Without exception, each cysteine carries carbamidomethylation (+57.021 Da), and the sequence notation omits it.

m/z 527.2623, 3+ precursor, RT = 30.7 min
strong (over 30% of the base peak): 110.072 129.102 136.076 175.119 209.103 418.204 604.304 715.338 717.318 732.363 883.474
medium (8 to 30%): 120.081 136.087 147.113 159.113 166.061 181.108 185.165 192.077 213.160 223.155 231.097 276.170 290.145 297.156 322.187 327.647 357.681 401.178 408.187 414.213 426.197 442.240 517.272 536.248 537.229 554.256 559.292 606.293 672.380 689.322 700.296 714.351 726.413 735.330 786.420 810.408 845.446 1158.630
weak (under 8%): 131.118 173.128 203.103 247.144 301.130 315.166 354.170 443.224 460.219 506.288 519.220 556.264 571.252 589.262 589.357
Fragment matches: Y immonium at 136.076, y1 at 175.119, y2 at 290.145, b3-18 at 297.156, b3 at 315.166, y6-18(2+) at 357.681, y3-17 at 401.178, y3 at 418.204, b4-18 at 426.197, internal-GKEQ at 443.224, y4 at 517.272, b5-18 at 554.256, y5 at 604.304, y6-18 at 714.351, y6-17 at 715.338, b6-18 at 717.318, y6 at 732.363, b6 at 735.330, y7 at 845.446
Rank 1: EGKEQYLQSVQDR
Match probability: 99%
PTMs: none | Error: +0.8 ppm | Share of listed intensity explained: 44% | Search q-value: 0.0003 | Order not fixed by the main ion series: E1-K3, E4-Y6

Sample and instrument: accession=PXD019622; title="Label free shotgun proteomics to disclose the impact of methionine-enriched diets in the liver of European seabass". Sample from Dicentrarchus labrax. Sample details: material: liver; time: 85 days of feeding. Digestion enzyme: trypsin. Which instrument? Q Exactive.